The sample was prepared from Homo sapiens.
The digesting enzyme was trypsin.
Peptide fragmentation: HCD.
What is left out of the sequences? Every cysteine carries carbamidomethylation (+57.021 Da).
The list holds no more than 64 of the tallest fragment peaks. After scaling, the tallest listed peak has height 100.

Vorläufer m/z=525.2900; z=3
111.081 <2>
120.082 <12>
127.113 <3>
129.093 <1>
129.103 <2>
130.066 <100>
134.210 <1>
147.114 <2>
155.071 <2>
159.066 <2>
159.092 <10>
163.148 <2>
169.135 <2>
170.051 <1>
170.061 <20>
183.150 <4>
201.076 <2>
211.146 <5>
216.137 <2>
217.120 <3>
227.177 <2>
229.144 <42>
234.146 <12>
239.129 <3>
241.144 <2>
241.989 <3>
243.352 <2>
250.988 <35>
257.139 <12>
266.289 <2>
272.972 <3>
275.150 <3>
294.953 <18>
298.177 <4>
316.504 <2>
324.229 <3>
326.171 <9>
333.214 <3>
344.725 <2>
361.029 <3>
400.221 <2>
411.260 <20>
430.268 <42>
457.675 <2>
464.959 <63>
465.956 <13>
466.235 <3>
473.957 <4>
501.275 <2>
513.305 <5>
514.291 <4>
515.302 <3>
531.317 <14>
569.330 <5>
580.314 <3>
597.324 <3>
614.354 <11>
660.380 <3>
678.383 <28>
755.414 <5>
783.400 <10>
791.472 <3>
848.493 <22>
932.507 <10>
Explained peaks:
m/z 147.114: y1
m/z 234.146: y2
m/z 333.214: y3
m/z 430.268: y4
m/z 531.317: y5
m/z 678.383: y6
m/z 791.472: y7
m/z 211.146: b2
m/z 324.229: b3
m/z 597.324: b6
m/z 783.400: b7
m/z 129.103: y1-H2O
m/z 216.137: y2-H2O
m/z 217.120: y2-NH3
m/z 513.305: y5-H2O
m/z 514.291: y5-NH3
m/z 660.380: y6-H2O
m/z 183.150: a2
m/z 569.330: a6
m/z 755.414: a7
m/z 298.177: int. TPV
m/z 326.171: int. PLN[+0.9840]
m/z 120.082: imm F
m/z 159.092: imm W
Hits: {"IPLN[+0.9840]GTWLFTPVSK": "90%"}
Calculated mass: 1572.8552 Da | Matched intensity: 31% | Bonds covered: 10 of 13 | Protein: L-lactate dehydrogenase A-like 6B (LDHAL6B, Q9BYZ2) | Neutral mass: 1572.848 Da | Residues the ladder does not order: I1-P2, N4-T6